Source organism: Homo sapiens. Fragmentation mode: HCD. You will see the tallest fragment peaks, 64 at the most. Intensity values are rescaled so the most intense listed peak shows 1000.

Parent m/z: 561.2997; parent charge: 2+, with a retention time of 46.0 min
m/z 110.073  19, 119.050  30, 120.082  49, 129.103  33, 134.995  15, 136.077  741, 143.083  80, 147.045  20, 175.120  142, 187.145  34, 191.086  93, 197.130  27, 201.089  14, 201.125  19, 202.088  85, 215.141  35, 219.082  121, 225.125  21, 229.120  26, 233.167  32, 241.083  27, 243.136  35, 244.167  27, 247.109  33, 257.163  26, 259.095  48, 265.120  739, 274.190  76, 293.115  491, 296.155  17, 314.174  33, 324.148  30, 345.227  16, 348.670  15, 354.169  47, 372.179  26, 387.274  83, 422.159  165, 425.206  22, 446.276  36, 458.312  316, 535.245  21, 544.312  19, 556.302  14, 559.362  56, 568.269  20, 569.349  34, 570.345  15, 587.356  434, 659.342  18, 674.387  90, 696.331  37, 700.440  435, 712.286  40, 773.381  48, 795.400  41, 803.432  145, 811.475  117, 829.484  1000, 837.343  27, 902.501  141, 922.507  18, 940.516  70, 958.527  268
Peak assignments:
175.120	y1 +R
274.190	y2 +V
387.274	y3 +L
458.312	y4 +A
587.356	y5 +E
700.440	y6 +L
829.484	y7 +E
958.527	y8 +E
293.115	b2 +YE
422.159	b3 +E
535.245	b4 +L
257.163	y2-NH3
569.349	y5-H2O
811.475	y7-H2O
940.516	y8-H2O
265.120	a2
201.089	internal EA
215.141	internal EL-CO
225.125	internal EL-H2O
241.083	internal EE-H2O
243.136	internal EL
259.095	internal EE
314.174	internal LEA
354.169	internal EEL-H2O
372.179	internal EEL
136.077	immonium Y
Sequence: YEELEALVR
Posterior probability: 0.99
PTMs: none | Formula: C50H80N12O17 | Monoisotopic mass: 1120.5764 Da | Precursor mass error: +7.5 ppm | Explained intensity: 77% | Protein: Zinc finger and SCAN domain-containing protein 20 (ZSCAN20, P17040) | Neutral mass: 1120.585 Da | Order taken from the database: none